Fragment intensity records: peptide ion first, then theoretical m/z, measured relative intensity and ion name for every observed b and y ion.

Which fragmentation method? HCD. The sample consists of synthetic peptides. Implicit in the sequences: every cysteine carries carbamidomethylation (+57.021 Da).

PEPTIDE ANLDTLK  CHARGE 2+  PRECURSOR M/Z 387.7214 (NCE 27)
147.113,320 y1
186.087,530 b2
260.197,150 y2
295.181,20 y5 2+
299.171,20 b3
352.203,20 y6 2+
361.245,410 y3
476.271,550 y4
589.356,1000 y5
703.398,500 y6

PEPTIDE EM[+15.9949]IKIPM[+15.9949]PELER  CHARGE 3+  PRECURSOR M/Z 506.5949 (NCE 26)
175.119,40 y1
277.085,30 b2
304.162,30 y2
322.174,220 y5 2+
364.704,20 b6 2+
417.246,150 y3
438.222,30 b7 2+
444.218,230 y7 2+
500.760,40 y8 2+
546.288,50 y4
564.808,140 y9 2+
621.350,150 y10 2+
631.348,40 b5
643.341,1000 y5
694.867,30 y11 2+
790.376,20 y6
875.437,10 b7
887.429,110 y7

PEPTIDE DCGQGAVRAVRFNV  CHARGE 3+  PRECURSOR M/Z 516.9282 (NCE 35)
118.086,40 y1
276.065,80 b2
431.256,20 y7 2+
480.791,30 y8 2+
516.309,140 y9 2+
544.820,300 y10 2+
608.849,150 y11 2+
637.360,1000 y12 2+
705.404,30 y6
717.375,30 y13 2+

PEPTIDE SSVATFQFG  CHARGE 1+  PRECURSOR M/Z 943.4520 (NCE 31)
223.108,267 y2
274.140,967 b3
345.177,1000 b4
351.166,700 y3
446.225,750 b5
498.235,283 y4
593.293,367 b6
599.282,133 y5
721.352,283 b7
868.420,217 b8

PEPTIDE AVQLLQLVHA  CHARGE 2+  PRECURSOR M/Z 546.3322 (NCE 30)
171.113,580 b2
227.114,900 y2
284.166,30 y5 2+
299.171,1000 b3
326.182,340 y3
340.708,100 y6 2+
412.255,270 b4
439.266,400 y4
461.279,100 y8 2+
510.814,20 y9 2+
525.340,80 b5
567.325,420 y5
653.398,20 b6
680.409,780 y6
766.482,20 b7
793.493,650 y7
921.552,330 y8

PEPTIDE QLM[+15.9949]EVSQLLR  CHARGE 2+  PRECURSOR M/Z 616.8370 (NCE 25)
175.119,120 y1
242.150,120 b2
288.203,110 y2
389.185,40 b3
401.287,80 y3
496.266,140 y8 2+
518.228,20 b4
529.346,100 y4
552.808,50 y9 2+
616.378,1000 y5
715.446,180 y6
844.489,210 y7
991.524,170 y8
1104.608,10 y9

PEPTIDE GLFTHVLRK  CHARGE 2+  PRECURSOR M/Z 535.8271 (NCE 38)
147.113,100 y1
171.113,260 b2
303.214,130 y2
318.181,140 b3
326.716,650 y5 2+
377.240,350 y6 2+
416.298,410 y3
419.229,50 b4
450.774,240 y7 2+
462.774,70 b8 2+
507.316,80 y8 2+
515.366,890 y4
556.288,60 b5
652.425,1000 y5
655.356,50 b6
753.473,850 y6
768.440,10 b7
900.541,530 y7

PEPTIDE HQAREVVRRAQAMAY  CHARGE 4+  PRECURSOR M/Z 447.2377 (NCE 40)
182.081,1000 y1
247.135,36 b4 2+
253.118,109 y2
266.125,91 b2
311.656,18 b5 2+
378.220,55 b9 3+
401.899,109 b10 3+
444.585,364 b11 3+
468.264,255 b12 3+
488.775,18 b8 2+
493.263,18 b4
507.609,36 y13 3+
511.944,164 b13 3+
535.623,36 b14 3+
550.295,73 y14 3+
566.826,36 b9 2+
602.344,73 b10 2+
622.306,36 b5
666.374,91 b11 2+
701.892,109 b12 2+

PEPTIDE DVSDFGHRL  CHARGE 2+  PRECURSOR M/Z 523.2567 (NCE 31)
132.102,140 y1
215.103,440 b2
288.203,90 y2
302.135,60 b3
315.180,170 y5 2+
372.693,80 y6 2+
416.209,570 y7 2+
417.162,60 b4
425.262,100 y3
457.709,60 b8 2+
465.743,120 y8 2+
482.283,380 y4
629.352,440 y5
744.379,270 y6
831.411,1000 y7

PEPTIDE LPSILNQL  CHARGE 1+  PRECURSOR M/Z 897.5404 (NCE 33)
211.144,170 b2
260.160,110 y2
298.176,1000 b3
374.203,80 y3
411.260,670 b4
487.287,60 y4
524.344,180 b5
638.387,150 b6
766.446,90 b7
784.456,130 y7

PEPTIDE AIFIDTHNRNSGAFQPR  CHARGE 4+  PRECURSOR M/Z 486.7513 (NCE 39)
175.119,230 y1
185.128,160 b2
272.172,200 y2
400.230,60 y3
428.550,110 y11 3+
462.232,30 y12 3+
500.575,40 y13 3+
516.770,50 y9 2+
547.299,100 y4
573.792,300 y10 2+
618.336,60 y5
642.321,300 y11 2+
675.357,110 y6
692.845,670 y12 2+
750.359,1000 y13 2+
762.389,110 y7
806.901,170 y14 2+
876.432,150 y8
880.435,50 y15 2+